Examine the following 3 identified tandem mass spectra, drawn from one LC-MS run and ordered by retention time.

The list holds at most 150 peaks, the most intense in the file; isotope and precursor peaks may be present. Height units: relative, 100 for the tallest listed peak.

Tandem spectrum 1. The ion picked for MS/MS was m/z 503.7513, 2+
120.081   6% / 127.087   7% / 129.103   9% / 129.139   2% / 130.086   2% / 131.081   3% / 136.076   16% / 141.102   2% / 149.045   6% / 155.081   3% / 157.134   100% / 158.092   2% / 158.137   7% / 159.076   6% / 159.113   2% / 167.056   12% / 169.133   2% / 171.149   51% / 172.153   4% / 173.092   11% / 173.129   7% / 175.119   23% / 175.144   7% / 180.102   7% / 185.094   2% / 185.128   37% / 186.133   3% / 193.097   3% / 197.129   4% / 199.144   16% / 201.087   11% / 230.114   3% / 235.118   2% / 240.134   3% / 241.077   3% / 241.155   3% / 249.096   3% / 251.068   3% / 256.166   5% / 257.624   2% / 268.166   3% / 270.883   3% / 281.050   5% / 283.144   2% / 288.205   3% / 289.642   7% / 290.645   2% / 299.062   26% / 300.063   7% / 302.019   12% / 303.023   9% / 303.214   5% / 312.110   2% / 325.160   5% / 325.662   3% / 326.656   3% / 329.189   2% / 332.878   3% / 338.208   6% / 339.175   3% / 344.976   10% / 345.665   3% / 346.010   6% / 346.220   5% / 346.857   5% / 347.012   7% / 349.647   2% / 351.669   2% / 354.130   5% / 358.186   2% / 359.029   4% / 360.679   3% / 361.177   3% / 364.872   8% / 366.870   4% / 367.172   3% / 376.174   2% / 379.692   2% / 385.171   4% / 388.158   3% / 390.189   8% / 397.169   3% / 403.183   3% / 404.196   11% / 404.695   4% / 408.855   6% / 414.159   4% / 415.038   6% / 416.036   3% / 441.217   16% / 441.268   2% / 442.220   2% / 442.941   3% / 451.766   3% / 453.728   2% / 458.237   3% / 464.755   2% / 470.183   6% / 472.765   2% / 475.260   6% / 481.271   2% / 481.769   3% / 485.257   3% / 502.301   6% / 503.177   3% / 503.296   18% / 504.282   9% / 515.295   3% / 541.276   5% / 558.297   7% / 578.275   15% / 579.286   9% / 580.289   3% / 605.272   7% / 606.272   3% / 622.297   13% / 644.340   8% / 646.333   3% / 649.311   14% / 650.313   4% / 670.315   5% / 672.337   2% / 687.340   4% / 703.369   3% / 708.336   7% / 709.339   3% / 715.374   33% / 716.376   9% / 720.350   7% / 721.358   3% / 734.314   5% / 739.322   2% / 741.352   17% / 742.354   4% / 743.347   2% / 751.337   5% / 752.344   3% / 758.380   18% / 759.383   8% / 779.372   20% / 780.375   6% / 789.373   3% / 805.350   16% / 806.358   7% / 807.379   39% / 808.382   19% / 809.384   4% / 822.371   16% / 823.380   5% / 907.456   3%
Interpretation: AIAEM[Oxidation]EK[Carbamyl]R
Est. probability: 0.90
Next best: none
Bonds covered: 6 of 7
Observed mass: 1005.488 Da
Residues whose order the peaks leave open: A1-I2
What each peak is:
- 157.134: a2
- 158.092: y1-NH3
- 158.137: a2 M+1
- 175.119: y1
- 185.128: b2
- 186.133: b2 M+1
- 256.166: b3
- 329.189: y2-NH3
- 346.220: y2
- 367.172: y5-H2O^2+
- 376.174: y5^2+
- 403.183: y6-NH3^2+
- 458.237: y3-NH3
- 475.260: y3
- 558.297: y4-CH4SO
- 605.272: y4-NH3
- 606.272: y4-NH3 M+1
- 622.297: y4
- 687.340: y5-CH4SO
- 734.314: y5-NH3
- 751.337: y5
- 752.344: y5 M+1
- 758.380: y6-CH4SO
- 759.383: y6-CH4SO M+1
- 805.350: y6-NH3
- 806.358: y6-NH3 M+1
- 822.371: y6
- 823.380: y6 M+1

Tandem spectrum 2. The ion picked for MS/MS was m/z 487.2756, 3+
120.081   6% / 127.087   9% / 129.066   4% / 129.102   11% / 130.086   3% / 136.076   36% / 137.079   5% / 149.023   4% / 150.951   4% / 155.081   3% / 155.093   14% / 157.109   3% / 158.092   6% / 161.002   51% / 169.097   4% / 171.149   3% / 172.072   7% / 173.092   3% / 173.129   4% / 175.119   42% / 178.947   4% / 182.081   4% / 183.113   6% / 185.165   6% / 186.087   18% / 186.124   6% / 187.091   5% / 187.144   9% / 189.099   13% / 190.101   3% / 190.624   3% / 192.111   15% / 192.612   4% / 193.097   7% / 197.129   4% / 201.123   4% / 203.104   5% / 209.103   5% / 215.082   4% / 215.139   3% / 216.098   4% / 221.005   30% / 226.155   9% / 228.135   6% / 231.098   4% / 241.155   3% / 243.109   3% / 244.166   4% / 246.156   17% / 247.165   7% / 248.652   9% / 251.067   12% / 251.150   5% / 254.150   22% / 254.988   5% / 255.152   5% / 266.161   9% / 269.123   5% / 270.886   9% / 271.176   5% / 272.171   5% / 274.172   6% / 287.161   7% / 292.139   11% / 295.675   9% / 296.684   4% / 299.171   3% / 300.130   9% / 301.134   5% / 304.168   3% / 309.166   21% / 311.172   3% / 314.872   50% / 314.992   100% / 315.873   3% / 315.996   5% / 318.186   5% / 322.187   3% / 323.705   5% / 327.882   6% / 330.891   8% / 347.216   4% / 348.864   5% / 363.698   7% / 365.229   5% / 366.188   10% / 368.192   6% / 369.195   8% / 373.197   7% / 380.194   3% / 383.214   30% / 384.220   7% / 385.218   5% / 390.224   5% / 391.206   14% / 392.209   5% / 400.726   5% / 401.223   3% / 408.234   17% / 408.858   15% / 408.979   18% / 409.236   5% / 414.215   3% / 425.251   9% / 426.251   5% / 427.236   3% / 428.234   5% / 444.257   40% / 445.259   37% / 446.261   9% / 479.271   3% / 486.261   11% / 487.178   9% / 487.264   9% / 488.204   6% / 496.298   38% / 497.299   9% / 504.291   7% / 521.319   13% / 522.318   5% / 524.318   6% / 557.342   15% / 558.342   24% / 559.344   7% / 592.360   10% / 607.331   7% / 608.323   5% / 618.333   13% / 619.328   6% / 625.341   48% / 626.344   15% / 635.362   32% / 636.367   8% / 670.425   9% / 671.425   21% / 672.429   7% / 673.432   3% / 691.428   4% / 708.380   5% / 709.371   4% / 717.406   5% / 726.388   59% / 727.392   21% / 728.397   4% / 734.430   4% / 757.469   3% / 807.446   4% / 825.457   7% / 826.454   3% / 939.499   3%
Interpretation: HK[Carbamyl]VLNVTELHAR
Est. probability: 0.90
Next best: none
Bonds covered: 10 of 11
Observed mass: 1458.805 Da
Residues whose order the peaks leave open: H1-K2
What each peak is:
- 157.109: y1-H2O
- 158.092: y1-NH3
- 175.119: y1
- 192.111: y3^2+
- 192.612: y3^2+ M+1
- 246.156: y2
- 248.652: y4^2+
- 292.139: b2-NH3
- 304.168: y5-H2O^2+
- 309.166: b2
- 318.186: b5^2+
- 322.187: int. LHA
- 363.698: y6^2+
- 366.188: y3-NH3
- 380.194: int. ELH
- 383.214: y3
- 384.220: y3 M+1
- 390.224: b3-H2O
- 391.206: b3-NH3
- 392.209: b3-NH3 M+1
- 408.234: b3
- 409.236: b3 M+1
- 479.271: y4-NH3
- 496.298: y4
- 497.299: y4 M+1
- 504.291: b4-NH3
- 521.319: b4
- 522.318: b4 M+1
- 607.331: y5-H2O
- 618.333: b5-NH3
- 625.341: y5
- 626.344: y5 M+1
- 635.362: b5
- 636.367: b5 M+1
- 708.380: y6-H2O
- 717.406: b6-NH3
- 726.388: y6
- 727.392: y6 M+1
- 728.397: y6 M+2
- 734.430: b6
- 807.446: y7-H2O
- 825.457: y7
- 826.454: y7 M+1
- 939.499: y8

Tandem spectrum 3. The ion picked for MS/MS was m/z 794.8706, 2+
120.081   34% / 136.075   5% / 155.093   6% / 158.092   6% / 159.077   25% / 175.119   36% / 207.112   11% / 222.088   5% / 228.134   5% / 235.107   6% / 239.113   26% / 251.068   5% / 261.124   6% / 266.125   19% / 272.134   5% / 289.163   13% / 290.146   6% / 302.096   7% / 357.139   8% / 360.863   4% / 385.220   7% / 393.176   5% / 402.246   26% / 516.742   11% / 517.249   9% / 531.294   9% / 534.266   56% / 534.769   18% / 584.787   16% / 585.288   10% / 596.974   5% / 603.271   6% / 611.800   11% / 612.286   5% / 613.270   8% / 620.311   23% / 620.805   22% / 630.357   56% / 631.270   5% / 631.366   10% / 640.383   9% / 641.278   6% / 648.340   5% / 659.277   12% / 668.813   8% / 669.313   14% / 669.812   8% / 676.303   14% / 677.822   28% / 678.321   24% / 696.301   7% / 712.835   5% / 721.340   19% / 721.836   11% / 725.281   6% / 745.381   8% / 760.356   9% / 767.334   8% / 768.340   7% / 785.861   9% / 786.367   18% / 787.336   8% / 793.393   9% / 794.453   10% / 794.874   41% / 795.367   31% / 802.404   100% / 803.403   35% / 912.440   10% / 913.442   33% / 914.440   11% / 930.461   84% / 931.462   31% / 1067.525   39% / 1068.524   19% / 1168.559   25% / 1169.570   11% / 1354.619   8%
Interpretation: FSN[Deamidated]ATHQGDVELNR
Est. probability: 0.98
Next best: none
Bonds covered: 13 of 13
Observed mass: 1587.727 Da
Residues whose order the peaks leave open: none
What each peak is:
- 120.081: Imm-F
- 158.092: y1-NH3
- 175.119: y1
- 207.112: a2
- 228.134: int. LN
- 235.107: b2
- 239.113: int. TH
- 266.125: int. HQ
- 272.134: y2-NH3
- 289.163: y2
- 385.220: y3-NH3
- 402.246: y3
- 531.294: y4
- 534.266: y9^2+
- 534.769: y9^2+ M+1
- 584.787: y10^2+
- 585.288: y10^2+ M+1
- 611.800: y11-NH3^2+
- 620.311: y11^2+
- 630.357: y5
- 631.366: y5 M+1
- 641.278: b6-H2O
- 659.277: b6
- 668.813: y12-H2O^2+
- 669.313: y12-NH3^2+
- 669.812: y12-NH3^2+ M+1
- 677.822: y12^2+
- 678.321: y12^2+ M+1
- 712.835: y13-NH3^2+
- 721.340: y13^2+
- 721.836: y13^2+ M+1
- 745.381: y6
- 785.861: precursor-H2O^2+
- 786.367: precursor-NH3^2+
- 787.336: b7
- 794.874: precursor^2+
- 802.404: y7
- 803.403: y7 M+1
- 912.440: y8-H2O
- 913.442: y8-NH3
- 914.440: y8-NH3 M+1
- 930.461: y8
- 931.462: y8 M+1
- 1067.525: y9
- 1068.524: y9 M+1
- 1168.559: y10
- 1169.570: y10 M+1
- 1354.619: y12

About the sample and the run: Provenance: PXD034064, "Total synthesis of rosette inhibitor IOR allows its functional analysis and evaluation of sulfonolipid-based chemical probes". Peptides were produced with trypsin as the protease.